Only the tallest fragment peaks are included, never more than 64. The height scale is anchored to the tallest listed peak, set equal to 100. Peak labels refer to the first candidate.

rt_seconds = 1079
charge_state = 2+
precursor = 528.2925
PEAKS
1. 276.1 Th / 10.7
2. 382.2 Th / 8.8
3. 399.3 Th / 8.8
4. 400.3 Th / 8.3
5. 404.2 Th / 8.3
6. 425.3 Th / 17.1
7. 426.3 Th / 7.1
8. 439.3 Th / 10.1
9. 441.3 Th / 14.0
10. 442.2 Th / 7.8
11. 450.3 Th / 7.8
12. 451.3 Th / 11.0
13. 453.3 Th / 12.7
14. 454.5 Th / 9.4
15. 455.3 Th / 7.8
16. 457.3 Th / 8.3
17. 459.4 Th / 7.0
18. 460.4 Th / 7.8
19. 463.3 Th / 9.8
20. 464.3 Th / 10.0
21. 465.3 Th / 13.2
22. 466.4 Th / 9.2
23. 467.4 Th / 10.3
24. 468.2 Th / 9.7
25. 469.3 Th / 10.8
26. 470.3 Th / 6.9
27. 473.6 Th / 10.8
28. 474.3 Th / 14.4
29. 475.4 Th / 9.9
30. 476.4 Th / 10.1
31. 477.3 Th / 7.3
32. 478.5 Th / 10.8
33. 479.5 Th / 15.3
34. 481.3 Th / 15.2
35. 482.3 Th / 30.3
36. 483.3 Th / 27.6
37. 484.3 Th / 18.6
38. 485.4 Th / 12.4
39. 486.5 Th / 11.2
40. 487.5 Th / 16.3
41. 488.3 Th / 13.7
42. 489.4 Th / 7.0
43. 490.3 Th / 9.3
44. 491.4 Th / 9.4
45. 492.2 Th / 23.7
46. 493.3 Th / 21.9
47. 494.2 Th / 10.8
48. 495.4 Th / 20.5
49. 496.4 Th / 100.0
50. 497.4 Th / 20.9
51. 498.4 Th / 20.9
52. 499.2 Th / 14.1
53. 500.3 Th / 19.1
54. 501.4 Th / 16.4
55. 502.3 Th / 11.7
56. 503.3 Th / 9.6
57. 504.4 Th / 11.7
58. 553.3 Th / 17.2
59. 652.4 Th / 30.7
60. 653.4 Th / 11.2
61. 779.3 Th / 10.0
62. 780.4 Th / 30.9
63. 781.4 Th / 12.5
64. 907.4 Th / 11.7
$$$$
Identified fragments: b2 (276.1) | b3 (404.2) | y3 (425.3) | y4 (553.3) | y5 (652.4) | y5 isotope (653.4) | y6 (780.4) | y6 isotope (781.4)
What it could be:
  M[Oxidation]KQVQHIR | 90%
Formula: C44H78N16O12S
Calculated monoisotopic mass: 1054.5706 Da
Precursor error: -0.1 ppm
Explained intensity: 15%
Backbone bonds with an ion: 4 of 7

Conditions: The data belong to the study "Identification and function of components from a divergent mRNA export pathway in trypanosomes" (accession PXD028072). The origin of the sample is Trypanosoma cruzi Dm28c. Recorded for this sample: strain: Dm28c; treatment: pull-down bait TcSub2. Protease used: trypsin. These spectra were measured on LTQ Orbitrap XL ETD. Fragment tolerance: 0.5 m/z.